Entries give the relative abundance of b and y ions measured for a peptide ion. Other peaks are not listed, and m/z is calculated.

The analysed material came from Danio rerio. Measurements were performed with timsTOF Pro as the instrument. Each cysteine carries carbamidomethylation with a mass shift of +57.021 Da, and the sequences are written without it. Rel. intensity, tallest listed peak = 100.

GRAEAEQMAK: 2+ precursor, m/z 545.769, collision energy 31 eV
218.150,8 <y2>
285.167,11 <b3>
349.190,53 <y3>
414.210,26 <b4>
477.249,22 <y4>
485.247,56 <b5>
606.292,4 <y5>
614.289,100 <b6>
677.329,11 <y6>
742.348,87 <b7>
806.371,7 <y7>
873.388,17 <b8>
877.408,12 <y8>
944.425,8 <b9>

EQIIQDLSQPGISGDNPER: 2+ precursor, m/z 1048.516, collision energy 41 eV
258.108,42 <b2>
304.162,42 <y2>
371.193,68 <b3>
401.214,21 <y3>
484.277,100 <b4>
515.257,16 <y4>
612.335,46 <b5>
630.284,51 <y5>
687.306,44 <y6>
727.362,35 <b6>
774.338,42 <y7>
840.446,30 <b7>
887.422,8 <y8>
927.478,43 <b8>
944.443,18 <y9>
1041.496,90 <y10>
1055.537,24 <b9>
1152.589,24 <b10>
1169.555,19 <y11>
1209.611,17 <b11>
1256.587,19 <y12>
1322.695,19 <b12>
1369.671,24 <y13>
1484.698,32 <y14>
1612.756,19 <y15>

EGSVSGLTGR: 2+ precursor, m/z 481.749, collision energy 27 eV
333.188,30 <y3>
373.172,32 <b4>
446.272,37 <y4>
503.294,69 <y5>
590.326,86 <y6>
689.394,100 <y7>
776.426,48 <y8>
788.378,14 <b9>

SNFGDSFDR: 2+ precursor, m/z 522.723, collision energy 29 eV
290.146,33 <y2>
349.151,16 <b3>
437.214,34 <y3>
521.199,21 <b5>
524.246,84 <y4>
639.273,35 <y5>
696.295,100 <y6>
843.363,61 <y7>
957.406,13 <y8>

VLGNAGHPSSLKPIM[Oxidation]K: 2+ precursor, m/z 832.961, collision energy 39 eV
294.148,18 <y2>
384.224,14 <b4>
407.232,45 <y3>
455.261,18 <b5>
504.285,86 <y4>
512.283,14 <b6>
632.380,69 <y5>
649.342,54 <b7>
746.394,14 <b8>
832.496,40 <y7>
833.426,100 <b9>
920.458,17 <b10>
1016.581,14 <y9>
1033.542,15 <b11>
1153.640,78 <y10>
1161.637,60 <b12>

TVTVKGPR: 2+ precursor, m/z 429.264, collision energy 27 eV
201.123,8 <b2>
272.172,2 <y2>
302.171,28 <b3>
329.193,59 <y3>
401.239,8 <b4>
457.288,83 <y4>
556.357,64 <y5>
586.356,8 <b6>
657.404,100 <y6>
756.473,7 <y7>

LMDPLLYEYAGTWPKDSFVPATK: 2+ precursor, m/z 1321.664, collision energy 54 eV
248.160,5 <y2>
319.198,5 <y3>
360.159,18 <b3>
416.250,100 <y4>
457.212,8 <b4>
515.319,13 <y5>
570.296,5 <b5>
662.387,9 <y6>
683.380,9 <b6>
749.419,19 <y7>
846.443,12 <b7>
864.446,2 <y8>
975.486,9 <b8>
992.541,2 <y9>
1089.594,2 <y10>
1138.549,6 <b9>
1209.586,5 <b10>
1275.673,2 <y11>
1367.655,2 <b12>
1376.721,4 <y12>
1504.779,2 <y14>
1553.734,2 <b13>